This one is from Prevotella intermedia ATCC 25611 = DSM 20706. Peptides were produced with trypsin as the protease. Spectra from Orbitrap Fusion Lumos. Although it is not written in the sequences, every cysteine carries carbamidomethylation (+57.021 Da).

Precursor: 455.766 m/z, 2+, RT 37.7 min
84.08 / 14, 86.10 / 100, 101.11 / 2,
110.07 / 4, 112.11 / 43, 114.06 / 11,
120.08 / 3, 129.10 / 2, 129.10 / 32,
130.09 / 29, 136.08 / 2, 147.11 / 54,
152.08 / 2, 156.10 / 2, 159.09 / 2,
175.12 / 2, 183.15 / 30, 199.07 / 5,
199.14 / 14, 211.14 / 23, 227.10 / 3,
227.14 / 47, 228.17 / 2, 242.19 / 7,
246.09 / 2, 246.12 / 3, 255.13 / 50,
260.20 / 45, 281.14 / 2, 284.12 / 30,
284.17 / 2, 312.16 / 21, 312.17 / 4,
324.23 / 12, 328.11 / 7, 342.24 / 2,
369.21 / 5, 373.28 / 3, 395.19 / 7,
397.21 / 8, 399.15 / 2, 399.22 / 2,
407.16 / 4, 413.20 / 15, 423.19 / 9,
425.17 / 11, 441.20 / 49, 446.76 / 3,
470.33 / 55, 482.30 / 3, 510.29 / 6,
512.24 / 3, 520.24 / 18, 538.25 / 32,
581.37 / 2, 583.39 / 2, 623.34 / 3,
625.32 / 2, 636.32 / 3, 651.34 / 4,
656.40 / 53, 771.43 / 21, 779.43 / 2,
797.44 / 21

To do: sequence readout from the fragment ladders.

Precursor: m/z 455.766; charge: 2+; neutral mass: 909.517 Da.

From the C-terminus, the y series, with water plus one proton (19.018) as its origin:
y1 147.11: +128.09 = K
y2 260.20: +113.09 = L/I
y3 373.28: +113.08 = L/I
y4 470.33: +97.05 = P
Beyond the last y ion, up to the whole peptide (MH+): 440.19 = an unread stretch

Series: b; read from: N-terminus; start: a proton (1.007):
b(n) 312.16: +311.15 = an unread stretch
b(n) 441.20: +129.04 = E
b(n) 538.25: +97.05 = P
b(n) 651.34: +113.09 = L/I
(MH+ - H2O) less the final b ion: 241.17 = a gap consistent with K + L/I

That gives [311.15 Da]EPLLK; these steps do not settle the rest. L = Leu or Ile.

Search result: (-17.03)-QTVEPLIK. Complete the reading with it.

311.15 Da is (-17.03)-QTV, whose residues add up to 311.148.
Total: 909.517 Da calculated, 909.517 Da from the precursor.

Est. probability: 0.99
Peak identities:
- 84.08: imm(K-NH3)
- 86.10: imm(L/I)
- 101.11: imm(K)
- 129.10: y1-H2O
- 130.09: y1-NH3
- 147.11: y1
- 183.15: int. PL-CO
- 211.14: int. PL
- 227.10: int. EP
- 242.19: y2-H2O
- 260.20: y2
- 312.16: b3
- 324.23: int. PLI
- 373.28: y3
- 413.20: a4
- 423.19: b4-H2O
- 441.20: b4
- 446.76: p-H2O^2
- 470.33: y4
- 520.24: b5-H2O
- 538.25: b5
- 581.37: y5-H2O
- 623.34: a6
- 651.34: b6